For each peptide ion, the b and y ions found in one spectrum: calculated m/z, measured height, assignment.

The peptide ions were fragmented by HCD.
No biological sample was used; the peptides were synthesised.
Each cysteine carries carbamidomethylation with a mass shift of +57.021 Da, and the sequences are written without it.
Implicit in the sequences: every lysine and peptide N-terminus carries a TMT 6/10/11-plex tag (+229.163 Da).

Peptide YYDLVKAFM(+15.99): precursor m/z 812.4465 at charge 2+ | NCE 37
166.053 <3> y1 / 313.122 <2> y2 / 393.234 <34> b1 / 556.297 <15> b2 / 620.871 <65> b6²⁺
656.389 <64> b7²⁺ / 671.324 <100> b3 / 729.924 <39> b8²⁺ / 741.417 <6> y4 / 784.408 <45> b4
840.485 <3> y5 / 883.476 <43> b5 / 953.569 <5> y6 / 1068.596 <2> y7 / 1231.659 <3> y8
1240.734 <1> b6

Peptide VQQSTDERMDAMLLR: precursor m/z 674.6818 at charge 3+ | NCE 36
175.119 <29> y1 / 288.203 <4> y2 / 329.239 <10> b1 / 401.287 <3> y3 / 457.297 <10> b2
503.270 <12> y8²⁺ / 532.328 <4> y4 / 567.792 <100> y9²⁺ / 585.356 <9> b3 / 587.307 <4> b8²⁺
603.365 <31> y5 / 672.388 <7> b4 / 710.340 <22> b10²⁺ / 718.392 <13> y6 / 745.859 <18> b11²⁺
773.435 <6> b5 / 811.379 <26> b12²⁺ / 847.403 <13> y14²⁺ / 849.432 <19> y7 / 867.921 <18> b13²⁺
888.462 <60> b6 / 924.463 <13> b14²⁺ / 1017.505 <3> b7 / 1134.576 <1> y9 / 1173.606 <1> b8

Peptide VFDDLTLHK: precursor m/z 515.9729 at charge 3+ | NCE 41
257.171 <54> y2²⁺ / 313.713 <4> y3²⁺ / 329.239 <17> b1 / 364.237 <2> y4²⁺ / 376.276 <71> y1
476.307 <10> b2 / 513.335 <54> y2 / 591.334 <25> b3 / 626.419 <12> y3 / 706.361 <100> b4
727.466 <5> y4 / 819.445 <20> b5 / 920.493 <9> b6 / 1033.577 <1> b7

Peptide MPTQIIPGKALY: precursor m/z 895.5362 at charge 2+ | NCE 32
361.211 <42> b1 / 439.271 <1> y6²⁺ / 458.263 <1> b2 / 559.311 <3> b3 / 687.370 <14> b4
712.939 <12> b9²⁺ / 715.434 <3> y11²⁺ / 723.460 <2> y4 / 748.457 <16> b10²⁺ / 780.482 <3> y5
800.454 <26> b5 / 804.999 <23> b11²⁺ / 877.534 <100> y6 / 913.538 <35> b6 / 990.619 <19> y7
1103.703 <7> y8 / 1231.761 <3> y9 / 1332.809 <2> y10 / 1429.862 <37> y11